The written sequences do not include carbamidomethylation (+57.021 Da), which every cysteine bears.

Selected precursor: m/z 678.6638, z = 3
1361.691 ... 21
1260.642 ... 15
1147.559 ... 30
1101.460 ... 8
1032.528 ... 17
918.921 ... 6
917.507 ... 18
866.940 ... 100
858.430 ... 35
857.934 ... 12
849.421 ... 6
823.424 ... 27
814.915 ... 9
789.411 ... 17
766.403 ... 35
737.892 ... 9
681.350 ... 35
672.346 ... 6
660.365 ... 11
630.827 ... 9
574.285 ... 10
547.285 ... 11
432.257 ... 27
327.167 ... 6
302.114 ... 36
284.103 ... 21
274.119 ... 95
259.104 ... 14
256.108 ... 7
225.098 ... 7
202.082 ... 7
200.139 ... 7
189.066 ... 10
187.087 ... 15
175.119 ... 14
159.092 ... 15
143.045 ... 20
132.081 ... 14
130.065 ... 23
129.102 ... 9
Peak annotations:
mz,ion
175.119,y1
432.257,y3
547.285,y4
660.365,y5
789.411,y6
917.507,y7
1032.528,y8
1147.559,y9
574.285,y9++
1260.642,y10
630.827,y10++
1361.691,y11
681.350,y11++
737.892,y12++
766.403,y13++
823.424,y14++
866.940,y15++
302.114,b2
672.346,y11-H2O++
814.915,y14-NH3++
857.934,y15-H2O++
858.430,y15-NH3++
284.103,b2-H2O
274.119,a2
202.082,int SN
259.104,int SNG
159.092,Imm-W
Best hit: DWSNGLTLDDKEIDKER
Probability: 99%
Mods: none
Theoretical neutral mass: 2032.9702 Da
Precursor error: -0.3 ppm
Bonds covered: 14 of 16
Neutral mass: 2032.970 Da
Order taken from the database: D1-W2, K15-E16

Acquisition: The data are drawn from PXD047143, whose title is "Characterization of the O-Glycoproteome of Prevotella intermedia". The sample was sourced from Prevotella intermedia ATCC 25611 = DSM 20706. Recorded for this sample: strain: ATCC 25611. Proteolysis was carried out with trypsin. The measurements were made on Orbitrap Fusion Lumos.